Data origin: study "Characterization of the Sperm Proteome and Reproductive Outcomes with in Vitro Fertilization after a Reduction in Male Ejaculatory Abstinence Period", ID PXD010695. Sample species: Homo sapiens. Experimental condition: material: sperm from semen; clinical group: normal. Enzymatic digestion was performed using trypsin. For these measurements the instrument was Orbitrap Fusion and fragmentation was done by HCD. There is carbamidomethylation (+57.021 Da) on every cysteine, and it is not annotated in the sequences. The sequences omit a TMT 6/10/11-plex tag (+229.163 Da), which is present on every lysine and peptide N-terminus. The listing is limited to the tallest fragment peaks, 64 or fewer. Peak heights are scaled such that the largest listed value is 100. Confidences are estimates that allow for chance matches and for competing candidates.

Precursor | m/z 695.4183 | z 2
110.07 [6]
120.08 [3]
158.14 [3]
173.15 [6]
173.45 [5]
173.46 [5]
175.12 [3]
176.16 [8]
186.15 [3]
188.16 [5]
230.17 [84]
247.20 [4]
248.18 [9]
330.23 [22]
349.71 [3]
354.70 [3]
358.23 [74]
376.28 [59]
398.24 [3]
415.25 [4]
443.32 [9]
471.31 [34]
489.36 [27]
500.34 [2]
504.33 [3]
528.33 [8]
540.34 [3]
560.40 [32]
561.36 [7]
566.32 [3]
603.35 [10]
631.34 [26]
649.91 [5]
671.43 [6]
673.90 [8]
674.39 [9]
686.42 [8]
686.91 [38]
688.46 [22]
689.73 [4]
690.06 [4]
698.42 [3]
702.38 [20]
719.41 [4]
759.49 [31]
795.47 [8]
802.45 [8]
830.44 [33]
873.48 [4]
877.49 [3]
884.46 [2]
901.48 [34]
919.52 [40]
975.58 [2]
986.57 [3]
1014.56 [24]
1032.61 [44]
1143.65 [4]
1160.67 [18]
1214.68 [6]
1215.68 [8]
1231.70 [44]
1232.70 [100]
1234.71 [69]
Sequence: QLCAQALK - confident
PTMs: only the fixed ones; Formula: C55[13C]8H110N14[15N]2O16S; Theoretical neutral mass: 1388.8216 Da; Matched intensity: 64%; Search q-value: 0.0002; From protein: Mitochondrial enolase superfamily member 1 (ENOSF1, Q7L5Y1); Location: 206-213; Organism: Homo sapiens; Observed mass: 1388.822 Da; Stretches of unproven order: none
Ions assigned:
y1 376.28
y2 489.36
y3 560.40
y4 688.46
y5 759.49
y6 919.52
y7 1032.61
b1 358.23
b2 471.31
b3 631.34
b4 702.38
b5 830.44
b6 901.48
b7 1014.56
y4-17 671.43
b6-17 884.46
a1 330.23
a2 443.32
a3 603.35
a4 674.39
a5 802.45
a6 873.48
parent-18^2+ 686.42
parent-17^2+ 686.91
intact tag 230.17